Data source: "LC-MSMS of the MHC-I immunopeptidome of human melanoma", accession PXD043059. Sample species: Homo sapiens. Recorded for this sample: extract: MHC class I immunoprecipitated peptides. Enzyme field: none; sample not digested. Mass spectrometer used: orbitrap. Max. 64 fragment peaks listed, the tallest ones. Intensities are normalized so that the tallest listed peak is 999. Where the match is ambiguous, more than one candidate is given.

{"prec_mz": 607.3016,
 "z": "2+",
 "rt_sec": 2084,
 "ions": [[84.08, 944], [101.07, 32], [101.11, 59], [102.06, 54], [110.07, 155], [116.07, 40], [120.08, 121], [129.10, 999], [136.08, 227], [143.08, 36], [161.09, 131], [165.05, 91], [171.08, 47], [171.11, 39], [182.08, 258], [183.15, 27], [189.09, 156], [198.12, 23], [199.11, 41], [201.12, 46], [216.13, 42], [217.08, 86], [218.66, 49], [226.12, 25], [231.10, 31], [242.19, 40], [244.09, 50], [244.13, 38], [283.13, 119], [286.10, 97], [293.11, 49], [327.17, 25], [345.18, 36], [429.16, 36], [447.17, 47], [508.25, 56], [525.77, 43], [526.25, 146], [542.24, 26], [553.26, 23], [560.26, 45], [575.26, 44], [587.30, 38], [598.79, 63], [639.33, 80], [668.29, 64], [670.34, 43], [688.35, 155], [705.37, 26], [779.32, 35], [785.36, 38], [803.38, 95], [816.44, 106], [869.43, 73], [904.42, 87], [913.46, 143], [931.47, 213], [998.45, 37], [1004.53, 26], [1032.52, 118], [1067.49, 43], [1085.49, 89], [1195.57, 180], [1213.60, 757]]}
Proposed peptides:
* KSETELKDTY - secure, 99%
Precursor mass error: +1.0 ppm | Matched intensity: 56% | Backbone bonds with an ion: 8 of 9 | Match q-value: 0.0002 | Protein match: 26S proteasome non-ATPase regulatory subunit 2 (PSMD2, Q13200) | Species: Homo sapiens | Precursor neutral mass: 1212.589 Da
Labelled peaks: {"84.08": "Imm-K-NH3", "101.11": "a1+", "102.06": "Imm-E", "136.08": "Imm-Y", "182.08": "y1+", "198.12": "b2-H2O+", "199.11": "b2-NH3+", "216.13": "b2+", "283.13": "y2+", "327.17": "b3-H2O+", "345.18": "b3+", "447.17": "int(SETE)", "508.25": "b9-NH3++", "526.25": "y4+", "575.26": "b5+", "598.79": "precursor-NH3++", "639.33": "y5+", "670.34": "b6-H2O+", "688.35": "b6+", "816.44": "b7+", "869.43": "y7+", "913.46": "b8-H2O+", "931.47": "b8+", "1004.53": "a9+", "1032.52": "b9+", "1067.49": "y9-H2O+", "1085.49": "y9+", "1213.60": "precursor+"}